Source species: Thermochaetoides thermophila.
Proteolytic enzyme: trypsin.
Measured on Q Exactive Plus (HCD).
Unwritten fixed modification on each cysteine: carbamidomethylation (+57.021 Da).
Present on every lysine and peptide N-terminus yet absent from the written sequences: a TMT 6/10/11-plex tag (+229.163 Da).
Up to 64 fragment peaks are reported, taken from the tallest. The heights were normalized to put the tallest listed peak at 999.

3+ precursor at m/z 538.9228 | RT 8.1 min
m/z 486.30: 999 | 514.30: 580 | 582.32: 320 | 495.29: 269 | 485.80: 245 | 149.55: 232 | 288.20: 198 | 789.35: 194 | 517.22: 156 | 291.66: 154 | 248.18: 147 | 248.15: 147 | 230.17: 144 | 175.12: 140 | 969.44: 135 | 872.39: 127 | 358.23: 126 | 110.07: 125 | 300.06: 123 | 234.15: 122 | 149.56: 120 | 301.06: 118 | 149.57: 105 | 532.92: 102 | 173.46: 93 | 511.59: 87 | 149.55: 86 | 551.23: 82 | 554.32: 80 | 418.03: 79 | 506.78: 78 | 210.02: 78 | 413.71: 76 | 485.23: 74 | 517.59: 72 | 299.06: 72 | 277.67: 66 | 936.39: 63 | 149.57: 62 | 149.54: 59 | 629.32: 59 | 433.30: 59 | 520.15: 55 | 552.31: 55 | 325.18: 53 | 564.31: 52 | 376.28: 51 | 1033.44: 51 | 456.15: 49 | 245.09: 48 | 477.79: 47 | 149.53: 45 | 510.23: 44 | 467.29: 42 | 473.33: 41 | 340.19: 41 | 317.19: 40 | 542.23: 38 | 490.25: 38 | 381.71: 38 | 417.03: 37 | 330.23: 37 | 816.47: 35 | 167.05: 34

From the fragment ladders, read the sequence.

The neutral mass calculated from the precursor m/z 538.9228 and charge 3+ is 1613.747 Da.

y ions in order from the C-terminus, measured from water plus a proton (19.018):
y1 175.12: +156.10 = R
y2 288.20: +113.08 = L/I
y4 514.30: +226.10 = tentatively E + P, order unknown
y5 629.32: +115.02 = D
y6 789.35: +160.03 = C(+57.02)
y7 936.39: +147.04 = M(+15.99)
y8 1033.44: +97.05 = P
Gap between the last y ion and the whole peptide (MH+): 581.31 = unidentified residues

b series, reading in from the N-terminus, initial value a proton (1.007):
b1 358.23: +357.22 = Q with the terminal +229.16
b2 495.29: +137.06 = H
b3 582.32: +87.03 = S

What the steps support is QHSPM[Oxidation]CD{226.10}LR; they leave the rest open. Read L as L or I.

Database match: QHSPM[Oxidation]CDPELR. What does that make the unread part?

226.10 Da is PE, whose residues add up to 226.095.
Peptide mass: 1613.749 Da (calculated).

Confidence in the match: 0.99
Assigned peaks:
514.30 y_4
582.32 b_3
495.29 b_2
288.20 y_2
789.35 y_6
517.22 y_8^2+
291.66 b_3^2+
248.15 b_2^2+
230.17 whole tag
175.12 y_1
969.44 y_8-CH4SO
872.39 y_7-CH4SO
358.23 b_1
110.07 H immonium
532.92 precursor-H2O^3+
551.23 b_7^2+
554.32 a_3
413.71 b_5^2+
485.23 y_8-CH4SO^2+
517.59 precursor-CH4SO^3+
936.39 y_7
629.32 y_5
520.15 internal PM[Oxidation]CD
564.31 b_3-H2O
1033.44 y_8
245.09 internal PM[Oxidation]
467.29 a_2
340.19 b_4^2+
542.23 b_7-H2O^2+
330.23 a_1